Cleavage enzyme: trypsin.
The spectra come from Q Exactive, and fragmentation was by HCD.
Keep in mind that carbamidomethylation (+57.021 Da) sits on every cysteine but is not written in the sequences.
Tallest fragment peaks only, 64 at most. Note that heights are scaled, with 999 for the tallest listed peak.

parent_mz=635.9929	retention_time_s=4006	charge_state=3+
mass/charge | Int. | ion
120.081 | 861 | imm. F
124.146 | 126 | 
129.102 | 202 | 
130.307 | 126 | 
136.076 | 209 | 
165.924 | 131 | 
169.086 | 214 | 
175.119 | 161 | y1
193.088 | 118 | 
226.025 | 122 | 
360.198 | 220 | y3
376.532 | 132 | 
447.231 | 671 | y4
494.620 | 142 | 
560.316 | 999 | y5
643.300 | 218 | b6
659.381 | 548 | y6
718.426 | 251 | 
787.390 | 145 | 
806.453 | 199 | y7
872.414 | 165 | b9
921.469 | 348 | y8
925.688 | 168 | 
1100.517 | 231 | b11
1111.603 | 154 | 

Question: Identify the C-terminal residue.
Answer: Arginine [R].

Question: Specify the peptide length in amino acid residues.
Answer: 18 residues in total.

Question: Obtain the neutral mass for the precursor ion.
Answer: The expression (m/z − 1.00728) × 3 evaluates to 1904.957 Da.

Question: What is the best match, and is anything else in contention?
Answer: KDDNGIGTAIDFVLSNAR 99%

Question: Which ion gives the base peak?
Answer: The ion observed at m/z 560.316 is y5. It represents the last 5 residues (LSNAR), charge 1+.